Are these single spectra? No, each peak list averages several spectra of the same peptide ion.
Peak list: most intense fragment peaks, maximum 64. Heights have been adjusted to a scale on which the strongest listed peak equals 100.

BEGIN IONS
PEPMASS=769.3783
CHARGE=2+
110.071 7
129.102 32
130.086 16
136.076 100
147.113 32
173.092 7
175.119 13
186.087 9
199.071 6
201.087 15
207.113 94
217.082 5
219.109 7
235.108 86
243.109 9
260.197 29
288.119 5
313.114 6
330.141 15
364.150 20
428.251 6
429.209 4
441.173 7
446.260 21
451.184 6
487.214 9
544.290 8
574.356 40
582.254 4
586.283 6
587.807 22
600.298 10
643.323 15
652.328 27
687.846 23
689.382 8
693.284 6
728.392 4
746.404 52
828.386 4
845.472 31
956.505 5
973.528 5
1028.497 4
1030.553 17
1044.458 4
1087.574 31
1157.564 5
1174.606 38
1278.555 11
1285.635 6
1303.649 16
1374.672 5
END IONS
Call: YAESGGQVGDKGELK (prob. 0.99)
PTMs: none | Matched intensity: 90% | Backbone bonds with an ion: 13 of 14 | Species: Escherichia coli | Residues whose order the peaks leave open: G12-E13
Fragment matches: y1 (147.113); y2 (260.197); y4 (446.260); y5 (574.356); y6 (689.382); y7 (746.404); y8 (845.472); y9 (973.528); y10 (1030.553); y11 (1087.574); y11²⁺ (544.290); y12 (1174.606); y12²⁺ (587.807); y13 (1303.649); y13²⁺ (652.328); y14²⁺ (687.846); b2 (235.108); b3 (364.150); b4 (451.184); b7 (693.284); b13 (1278.555); y1-H2O (129.102); y1-NH3 (130.086); y4-H2O (428.251); y7-H2O (728.392); y9-NH3 (956.505); y13-H2O (1285.635); y13-H2O²⁺ (643.323); a2 (207.113); internal-AE-CO (173.092); internal-GQ (186.087); internal-ES-H2O (199.071); internal-AE (201.087); internal-ES (217.082); internal-GGQ (243.109); internal-AES (288.119); internal-SGGQ (330.141); Y immonium (136.076)

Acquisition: Sample: Escherichia coli. Ion dissociation was performed by HCD.